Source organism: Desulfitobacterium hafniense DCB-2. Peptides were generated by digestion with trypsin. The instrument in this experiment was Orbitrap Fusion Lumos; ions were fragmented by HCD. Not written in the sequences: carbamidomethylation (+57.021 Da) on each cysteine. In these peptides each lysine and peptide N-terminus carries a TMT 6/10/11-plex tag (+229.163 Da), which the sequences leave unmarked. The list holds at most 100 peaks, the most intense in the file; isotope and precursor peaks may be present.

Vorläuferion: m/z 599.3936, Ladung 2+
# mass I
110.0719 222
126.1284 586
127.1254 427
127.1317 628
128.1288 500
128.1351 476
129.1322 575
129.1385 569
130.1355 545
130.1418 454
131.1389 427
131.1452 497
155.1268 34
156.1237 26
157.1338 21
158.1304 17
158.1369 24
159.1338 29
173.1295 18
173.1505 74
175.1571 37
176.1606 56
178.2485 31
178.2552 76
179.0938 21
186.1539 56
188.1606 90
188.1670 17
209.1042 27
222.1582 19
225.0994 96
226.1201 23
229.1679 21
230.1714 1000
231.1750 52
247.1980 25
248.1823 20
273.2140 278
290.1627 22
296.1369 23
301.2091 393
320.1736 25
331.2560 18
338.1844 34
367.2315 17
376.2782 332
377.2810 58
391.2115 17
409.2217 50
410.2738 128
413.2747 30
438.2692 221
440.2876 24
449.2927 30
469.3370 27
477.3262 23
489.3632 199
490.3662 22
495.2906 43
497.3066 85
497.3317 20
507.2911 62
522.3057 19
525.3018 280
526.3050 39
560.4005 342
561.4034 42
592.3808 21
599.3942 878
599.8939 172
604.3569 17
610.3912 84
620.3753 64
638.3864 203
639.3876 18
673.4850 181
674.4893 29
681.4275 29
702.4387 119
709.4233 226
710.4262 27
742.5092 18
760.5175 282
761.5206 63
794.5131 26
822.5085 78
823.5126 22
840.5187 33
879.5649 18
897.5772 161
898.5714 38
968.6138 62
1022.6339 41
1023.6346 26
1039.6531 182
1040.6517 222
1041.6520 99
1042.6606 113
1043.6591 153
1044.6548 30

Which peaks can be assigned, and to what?
376.2782 (y1 +K), 489.3632 (y2 +L), 560.4005 (y3 +A), 673.4850 (y4 +I), 760.5175 (y5 +S), 897.5772 (y6 +H), 449.2927 (y6++), 301.2091 (b1 +A), 438.2692 (b2 +H), 525.3018 (b3 +S), 638.3864 (b4 +I), 709.4233 (b5 +A), 822.5085 (b6 +L), 742.5092 (y5-H2O), 879.5649 (y6-H2O), 440.2876 (y6-H2O++), 507.2911 (b3-H2O), 620.3753 (b4-H2O), 273.2140 (a1), 410.2738 (a2), 497.3066 (a3), 610.3912 (a4), 681.4275 (a5), 794.5131 (a6), 599.3942 (prec++), 225.0994 (internal HS), 320.1736 (internal HSI-H2O), 338.1844 (internal HSI), 409.2217 (internal HSIA), 110.0719 (H immonium), 230.1714 (intact tag), 126.1284 (reporter), 127.1254 (reporter), 127.1317 (reporter), 128.1288 (reporter), 128.1351 (reporter), 129.1322 (reporter), 129.1385 (reporter), 130.1355 (reporter), 130.1418 (reporter), 131.1389 (reporter), 131.1452 (reporter), 231.1750 (intact tag iso1), 377.2810 (y1 iso1), 490.3662 (y2 iso1), 526.3050 (b3 iso1), 561.4034 (y3 iso1), 599.8939 (prec++ iso1), 639.3876 (b4 iso1), 674.4893 (y4 iso1), 710.4262 (b5 iso1), 761.5206 (y5 iso1), 823.5126 (b6 iso1)

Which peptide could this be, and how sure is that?
AHSIALK (confident)

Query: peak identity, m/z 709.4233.
The ion b5 gives the peak at m/z 709.4233; it corresponds to the first 5 residues (AHSIA), charge 1+.

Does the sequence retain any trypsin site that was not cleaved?
No missed sites.

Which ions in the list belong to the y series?
y1, y2, y3, y4, y5 and y6.